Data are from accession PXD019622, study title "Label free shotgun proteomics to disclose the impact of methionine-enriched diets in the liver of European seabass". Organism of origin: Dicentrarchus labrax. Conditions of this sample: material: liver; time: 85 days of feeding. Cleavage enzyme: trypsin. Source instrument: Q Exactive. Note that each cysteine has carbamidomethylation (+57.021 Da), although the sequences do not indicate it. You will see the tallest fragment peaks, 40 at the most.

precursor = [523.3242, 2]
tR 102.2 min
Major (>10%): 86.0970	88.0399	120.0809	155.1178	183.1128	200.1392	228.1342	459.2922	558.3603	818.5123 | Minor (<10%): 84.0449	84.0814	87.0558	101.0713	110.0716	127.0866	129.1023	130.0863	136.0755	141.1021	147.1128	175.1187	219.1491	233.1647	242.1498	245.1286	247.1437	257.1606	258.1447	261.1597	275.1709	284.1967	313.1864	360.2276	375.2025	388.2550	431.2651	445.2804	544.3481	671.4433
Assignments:
- 200.1392: a2
- 86.0970: immonium L/I
- 120.0809: immonium F
- 228.1342: b2
- 818.5123: y7
- 459.2922: y4
- 558.3603: y5
- 671.4433: y6
- 375.2025: b3
- 261.1597: int(IF)
- 388.2550: y3
- 233.1647: int(IF-CO)
- 258.1447: y2-NH3
- 284.1967: int(LVA)
- 275.1709: y2
- 431.2651: int(FLVA)
- 147.1128: y1
- 129.1023: y1-H2O
- 360.2276: int(FLV)
- 257.1606: y2-H2O
- 84.0814: immonium K-NH3
- 242.1498: int(LQ)
- 101.0713: immonium Q
- 130.0863: y1-NH3
- 87.0558: a1
- 313.1864: int(ALQ)
- 84.0449: immonium Q-NH3
Leading candidate: NIFLVALQK
How sure: almost certain
Calculated mass: 1044.6332 Da
Mass error: +0.7 ppm
Intensity explained: 81%
Bond coverage: 7 of 8
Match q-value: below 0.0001
Protein: Signal peptidase complex subunit 2 (A0A8P4KD17)
Location: 132-140
Precursor neutral mass: 1044.634 Da